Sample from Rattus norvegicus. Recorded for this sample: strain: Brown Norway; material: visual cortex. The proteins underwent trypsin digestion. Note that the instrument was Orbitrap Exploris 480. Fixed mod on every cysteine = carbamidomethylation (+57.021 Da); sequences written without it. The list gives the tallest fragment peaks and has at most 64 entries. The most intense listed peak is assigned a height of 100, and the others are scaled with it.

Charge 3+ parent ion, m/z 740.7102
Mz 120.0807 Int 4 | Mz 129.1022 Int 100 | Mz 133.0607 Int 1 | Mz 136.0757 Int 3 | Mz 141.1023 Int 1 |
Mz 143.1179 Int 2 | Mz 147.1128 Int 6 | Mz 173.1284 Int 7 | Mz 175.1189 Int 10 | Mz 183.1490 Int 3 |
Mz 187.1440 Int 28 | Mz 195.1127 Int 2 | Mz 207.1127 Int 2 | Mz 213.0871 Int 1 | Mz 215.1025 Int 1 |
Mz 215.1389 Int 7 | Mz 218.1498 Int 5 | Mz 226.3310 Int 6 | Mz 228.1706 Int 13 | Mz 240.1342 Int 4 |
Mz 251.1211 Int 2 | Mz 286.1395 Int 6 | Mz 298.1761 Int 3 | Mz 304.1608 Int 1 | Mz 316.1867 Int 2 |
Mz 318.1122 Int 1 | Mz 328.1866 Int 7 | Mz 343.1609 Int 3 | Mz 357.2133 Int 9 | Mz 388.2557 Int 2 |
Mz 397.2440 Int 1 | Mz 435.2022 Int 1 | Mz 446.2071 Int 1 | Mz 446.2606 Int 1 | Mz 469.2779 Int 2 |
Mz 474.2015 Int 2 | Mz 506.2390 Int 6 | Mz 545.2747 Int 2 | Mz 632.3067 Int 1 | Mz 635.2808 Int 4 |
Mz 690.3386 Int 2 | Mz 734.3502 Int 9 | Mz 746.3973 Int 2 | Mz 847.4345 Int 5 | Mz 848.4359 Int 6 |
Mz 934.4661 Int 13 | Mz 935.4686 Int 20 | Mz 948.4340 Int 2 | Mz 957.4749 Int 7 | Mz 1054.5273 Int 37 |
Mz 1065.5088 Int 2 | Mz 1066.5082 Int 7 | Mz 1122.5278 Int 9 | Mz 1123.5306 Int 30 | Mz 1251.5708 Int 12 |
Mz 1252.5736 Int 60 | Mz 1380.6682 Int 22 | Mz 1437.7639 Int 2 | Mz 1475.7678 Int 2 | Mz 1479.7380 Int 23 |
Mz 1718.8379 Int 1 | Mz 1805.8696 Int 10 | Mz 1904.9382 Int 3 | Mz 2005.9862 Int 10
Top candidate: TITVSQDEGVRPSTTMEGLAK
Reliability: 90%
Modified residues: none | Bond coverage: 7 of 20
Peak assignments:
129.1022 y1-H2O
187.1440 a2
2005.9862 y19
1805.8696 y17
215.1389 b2
147.1128 y1
218.1498 y2
1904.9382 y18
298.1761 b3-H2O
316.1867 b3
388.2557 y4
1718.8379 y16
397.2440 b4-H2O
Probable second peptide in the scan: VKEGMSIVEAMER/2 at m/z 739.87, with y1 175.1189, b2 228.1706, y2 304.1608, b3 357.2133, y3 435.2022, y4 506.2390, b5 545.2747, b6 632.3067, y5 635.2808, y6 734.3502, y7 847.4345, y8 934.4661, y9 1065.5088, y10 1122.5278, y11 1251.5708